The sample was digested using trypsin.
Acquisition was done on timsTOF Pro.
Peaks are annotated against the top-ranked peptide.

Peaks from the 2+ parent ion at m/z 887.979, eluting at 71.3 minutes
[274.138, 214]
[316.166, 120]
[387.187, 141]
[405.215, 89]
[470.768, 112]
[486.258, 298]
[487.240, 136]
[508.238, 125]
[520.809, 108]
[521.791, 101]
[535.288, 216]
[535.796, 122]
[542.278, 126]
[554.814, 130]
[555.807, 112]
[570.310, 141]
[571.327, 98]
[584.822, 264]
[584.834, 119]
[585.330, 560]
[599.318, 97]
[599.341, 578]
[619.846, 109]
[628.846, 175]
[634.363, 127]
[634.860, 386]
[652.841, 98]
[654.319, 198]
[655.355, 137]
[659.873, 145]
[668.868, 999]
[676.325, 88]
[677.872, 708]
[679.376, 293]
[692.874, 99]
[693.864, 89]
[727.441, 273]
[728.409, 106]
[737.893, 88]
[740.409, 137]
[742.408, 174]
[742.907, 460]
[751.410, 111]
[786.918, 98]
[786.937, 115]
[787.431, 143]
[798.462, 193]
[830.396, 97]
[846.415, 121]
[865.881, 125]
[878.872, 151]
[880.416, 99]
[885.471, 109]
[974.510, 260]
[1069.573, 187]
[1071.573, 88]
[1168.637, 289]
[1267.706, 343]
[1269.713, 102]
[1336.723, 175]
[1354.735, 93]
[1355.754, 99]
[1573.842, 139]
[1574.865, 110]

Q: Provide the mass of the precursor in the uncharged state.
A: By the relation M = (m/z − 1.00728) × 2, M is 1773.943 Da.

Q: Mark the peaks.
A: 274.14 y3; 316.17 internal-FAP; 387.19 b4; 405.22 internal-VSFA; 486.26 b5; 508.24 y5; 535.29 b10++; 584.82 b11++; 599.34 b6; 634.36 b12++; 668.87 b13-H2O++; 677.87 b13++; 727.44 b7; 742.41 b14-H2O++; 742.91 b14-NH3++; 751.41 b14++; 786.92 b15++; 1069.57 b10; 1168.64 b11; 1267.71 b12; 1336.72 b13-H2O; 1354.74 b13

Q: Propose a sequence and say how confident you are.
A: {"VETGVLKPNMVVSFAPS": "99%"}